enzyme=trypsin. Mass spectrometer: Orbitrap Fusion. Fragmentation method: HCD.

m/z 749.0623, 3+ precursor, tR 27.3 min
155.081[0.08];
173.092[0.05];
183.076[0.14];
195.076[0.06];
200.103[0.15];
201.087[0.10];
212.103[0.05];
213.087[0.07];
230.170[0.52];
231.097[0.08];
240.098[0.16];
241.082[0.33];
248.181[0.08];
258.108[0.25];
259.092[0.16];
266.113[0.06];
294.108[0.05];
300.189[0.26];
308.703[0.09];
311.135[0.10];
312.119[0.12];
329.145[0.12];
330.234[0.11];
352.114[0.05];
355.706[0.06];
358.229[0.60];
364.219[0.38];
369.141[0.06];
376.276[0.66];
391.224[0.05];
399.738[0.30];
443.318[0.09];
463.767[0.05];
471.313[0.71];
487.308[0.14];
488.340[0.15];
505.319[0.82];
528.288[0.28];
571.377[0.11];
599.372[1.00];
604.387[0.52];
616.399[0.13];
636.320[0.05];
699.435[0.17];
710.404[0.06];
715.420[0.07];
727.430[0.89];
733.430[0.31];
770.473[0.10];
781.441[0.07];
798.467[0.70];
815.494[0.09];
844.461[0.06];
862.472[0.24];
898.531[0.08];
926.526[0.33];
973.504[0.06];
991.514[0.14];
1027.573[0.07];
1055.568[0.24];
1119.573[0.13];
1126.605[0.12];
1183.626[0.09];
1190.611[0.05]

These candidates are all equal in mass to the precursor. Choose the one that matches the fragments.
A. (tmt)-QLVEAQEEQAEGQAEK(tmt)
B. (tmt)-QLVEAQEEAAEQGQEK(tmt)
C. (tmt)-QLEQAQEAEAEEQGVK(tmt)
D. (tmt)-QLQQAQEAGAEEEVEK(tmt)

Choice D ((tmt)-QLQQAQEAGAEEEVEK(tmt)).

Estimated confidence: 99%
Peak annotations: y1 +K(tmt) at 376.276, y2 +E at 505.319, y3 +V at 604.387, y4 +E at 733.430, y5 +E at 862.472, y6 +E at 991.514, y8 +GA at 1119.573, y9 +A at 1190.611, b1 +(tmt)-Q at 358.229, b2 +L at 471.313, b3 +Q at 599.372, b4 +Q at 727.430, b5 +A at 798.467, b6 +Q at 926.526, b7 +E at 1055.568, b8 +A at 1126.605, b9 +G at 1183.626, y2-H2O at 487.308, y4-H2O at 715.420, y5-H2O at 844.461, y6-H2O at 973.504, b4-NH3 at 710.404, b5-NH3 at 781.441, a1 at 330.234, a2 at 443.318, a3 at 571.377, a4 at 699.435, a5 at 770.473, a6 at 898.531, a7 at 1027.573, internal EA-CO at 173.092, internal EA-H2O at 183.076, internal QA at 200.103, internal EA at 201.087, internal EE-CO at 231.097, internal QE-H2O at 240.098, internal EE-H2O at 241.082, internal QE at 258.108, internal EE at 259.092, internal AQE-H2O at 311.135, internal AQE at 329.145, tag ion at 230.170